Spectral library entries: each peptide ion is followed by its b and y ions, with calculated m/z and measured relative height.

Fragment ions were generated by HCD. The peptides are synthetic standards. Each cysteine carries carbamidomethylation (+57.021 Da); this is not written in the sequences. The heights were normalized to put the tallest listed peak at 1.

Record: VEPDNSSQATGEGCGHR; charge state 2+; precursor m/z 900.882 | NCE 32
<peaks>
[175.119, 0.050] y1
[229.118, 0.040] b2
[369.199, 0.040] y3
[529.230, 0.040] y4
[586.251, 0.100] y5
[680.787, 0.100] y13(2+)
[772.315, 0.200] y7
[786.826, 1.000] y15(2+)
[873.363, 0.310] y8
[944.400, 0.270] y9
[1072.459, 0.160] y10
[1159.491, 0.210] y11
[1246.523, 0.130] y12
[1360.566, 0.040] y13
[1572.646, 0.120] y15
</peaks>

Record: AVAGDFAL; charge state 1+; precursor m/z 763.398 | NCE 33
<peaks>
[132.102, 0.042] y1
[171.113, 1.000] b2
[203.139, 0.225] y2
[242.150, 0.408] b3
[299.171, 0.099] b4
[350.207, 0.127] y3
[414.198, 0.563] b5
[561.267, 0.380] b6
[593.293, 0.070] y6
[632.304, 0.141] b7
</peaks>

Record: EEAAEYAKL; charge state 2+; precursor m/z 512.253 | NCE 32
<peaks>
[132.102, 0.369] y1
[259.092, 0.369] b2
[260.197, 1.000] y2
[330.130, 0.119] b3
[331.234, 0.548] y3
[383.211, 0.060] y7(2+)
[401.167, 0.048] b4
[494.297, 0.774] y4
[623.340, 0.631] y5
[694.377, 0.571] y6
[765.414, 0.667] y7
[892.405, 0.048] b8
[894.457, 0.071] y8
</peaks>

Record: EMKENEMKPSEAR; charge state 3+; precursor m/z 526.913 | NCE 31
<peaks>
[175.119, 0.070] y1
[246.156, 0.170] y2
[280.145, 0.250] y5(2+)
[344.193, 0.060] y6(2+)
[375.199, 0.020] y3
[409.713, 0.040] y7(2+)
[462.231, 0.080] y4
[518.228, 0.070] b4
[531.256, 0.050] y9(2+)
[559.283, 1.000] y5
[595.777, 0.120] y10(2+)
[632.271, 0.060] b5
[659.825, 0.180] y11(2+)
[687.378, 0.060] y6
[761.313, 0.030] b6
[818.419, 0.030] y7
[892.354, 0.050] b7
[1020.449, 0.020] b8
</peaks>

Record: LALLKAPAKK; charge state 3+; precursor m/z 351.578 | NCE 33
<peaks>
[147.113, 0.360] y1
[185.128, 0.580] b2
[222.152, 0.110] y4(2+)
[275.208, 0.280] y2
[298.213, 0.120] b3
[321.719, 0.120] y6(2+)
[346.245, 0.160] y3
[378.261, 0.120] y7(2+)
[434.803, 0.080] y8(2+)
[443.298, 1.000] y4
[470.321, 0.090] y9(2+)
[514.335, 0.740] y5
[642.430, 0.530] y6
[755.514, 0.260] y7
</peaks>

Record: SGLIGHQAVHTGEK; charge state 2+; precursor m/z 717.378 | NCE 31
<peaks>
[145.061, 0.010] b2
[147.113, 0.100] y1
[258.145, 0.780] b3
[276.155, 0.050] y2
[333.177, 0.240] y3
[371.229, 0.060] b4
[428.250, 0.020] b5
[434.225, 0.470] y4
[435.227, 0.020] y8(2+)
[500.770, 0.070] b10(2+)
[503.757, 0.390] y9(2+)
[532.268, 0.540] y10(2+)
[551.294, 0.070] b11(2+)
[565.309, 0.220] b6
[571.283, 0.480] y5
[579.804, 0.140] b12(2+)
[588.810, 0.510] y11(2+)
[644.326, 0.410] b13(2+)
[645.352, 0.170] y12(2+)
[670.352, 0.150] y6
[673.862, 0.110] y13(2+)
[693.368, 0.220] b7
[741.389, 0.410] y7
[764.405, 0.220] b8
[863.473, 0.330] b9
[869.448, 0.420] y8
[1000.532, 0.190] b10
[1006.506, 0.330] y9
[1063.528, 1.000] y10
[1101.580, 0.070] b11
[1176.612, 0.160] y11
[1287.644, 0.020] b13
</peaks>

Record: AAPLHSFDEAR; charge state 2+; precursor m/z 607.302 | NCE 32
<peaks>
[143.081, 0.040] b2
[175.119, 0.050] y1
[240.134, 0.120] b3
[246.156, 0.190] y2
[353.218, 0.020] b4
[375.199, 0.120] y3
[431.196, 0.690] y7(2+)
[487.738, 0.090] y8(2+)
[490.226, 0.030] y4
[490.277, 0.030] b5
[536.265, 1.000] y9(2+)
[571.783, 0.120] y10(2+)
[577.309, 0.020] b6
[637.294, 0.130] y5
[724.326, 0.530] y6
[839.405, 0.020] b8
[861.385, 0.430] y7
[968.447, 0.020] b9
[974.469, 0.120] y8
[1071.522, 0.110] y9
</peaks>

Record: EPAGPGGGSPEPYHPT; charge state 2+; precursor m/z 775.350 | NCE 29
<peaks>
[217.118, 0.860] y2
[227.103, 0.150] b2
[298.140, 0.040] b3
[354.177, 0.360] y3
[355.161, 0.090] b4
[517.241, 0.060] y4
[566.257, 0.050] b7
[598.273, 0.990] y12(2+)
[614.293, 0.960] y5
[623.278, 0.040] b8
[626.783, 0.480] y13(2+)
[662.302, 0.160] y14(2+)
[667.294, 0.220] b14(2+)
[710.310, 0.130] b9
[710.828, 0.290] y15(2+)
[743.336, 0.060] y6
[807.363, 0.050] b10
[840.389, 1.000] y7
[927.421, 0.260] y8
[936.406, 0.190] b11
[984.442, 0.400] y9
[1041.464, 0.530] y10
[1098.485, 0.330] y11
[1195.538, 0.470] y12
[1196.522, 0.450] b13
[1252.559, 0.280] y13
[1323.596, 0.260] y14
[1333.581, 0.080] b14
</peaks>

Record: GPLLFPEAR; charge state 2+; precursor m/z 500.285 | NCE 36
<peaks>
[155.081, 0.590] b2
[175.119, 0.330] y1
[246.156, 0.540] y2
[268.166, 0.470] b3
[472.251, 0.860] y4
[619.320, 1.000] y5
[732.404, 0.480] y6
[845.488, 0.230] y7
</peaks>

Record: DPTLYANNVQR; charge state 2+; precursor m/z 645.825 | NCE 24
<peaks>
[175.119, 0.050] y1
[213.087, 0.060] b2
[303.178, 0.060] y2
[314.135, 0.300] b3
[402.246, 0.030] y3
[427.219, 0.210] b4
[432.720, 0.040] y7(2+)
[489.262, 0.020] y8(2+)
[516.289, 0.050] y4
[539.786, 0.040] y9(2+)
[588.312, 0.090] y10(2+)
[590.282, 0.170] b5
[630.332, 0.200] y5
[661.319, 0.080] b6
[701.369, 0.490] y6
[775.362, 0.010] b7
[864.432, 1.000] y7
[889.405, 0.010] b8
[977.516, 0.190] y8
[988.473, 0.020] b9
[1078.564, 0.090] y9
[1116.532, 0.010] b10
</peaks>

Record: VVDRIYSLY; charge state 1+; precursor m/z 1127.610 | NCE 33
<peaks>
[199.144, 0.270] b2
[314.171, 0.080] b3
[470.272, 0.440] b4
[583.356, 0.090] b5
[746.420, 0.100] b6
[814.446, 1.000] y6
[833.452, 0.180] b7
[929.473, 0.110] y7
[946.536, 0.300] b8
[1028.541, 0.030] y8
</peaks>

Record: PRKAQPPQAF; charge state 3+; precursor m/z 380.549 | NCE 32
<peaks>
[166.086, 1.000] y1
[237.123, 0.140] y2
[254.161, 0.100] b2
[291.180, 0.040] b5(2+)
[339.706, 0.620] b6(2+)
[388.232, 0.350] b7(2+)
[443.743, 0.070] y8(2+)
[452.262, 0.230] b8(2+)
[487.780, 0.100] b9(2+)
[581.352, 0.480] b5
[678.405, 0.110] b6
</peaks>

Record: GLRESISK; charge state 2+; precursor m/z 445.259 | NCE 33
<peaks>
[147.113, 0.680] y1
[171.113, 0.080] b2
[234.145, 0.790] y2
[272.148, 0.050] b5(2+)
[327.214, 0.140] b3
[347.229, 0.020] y3
[372.206, 0.050] b7(2+)
[434.261, 0.040] y4
[456.257, 0.110] b4
[543.289, 1.000] b5
[563.304, 0.050] y5
[656.373, 0.870] b6
[719.405, 0.050] y6
[743.405, 0.520] b7
</peaks>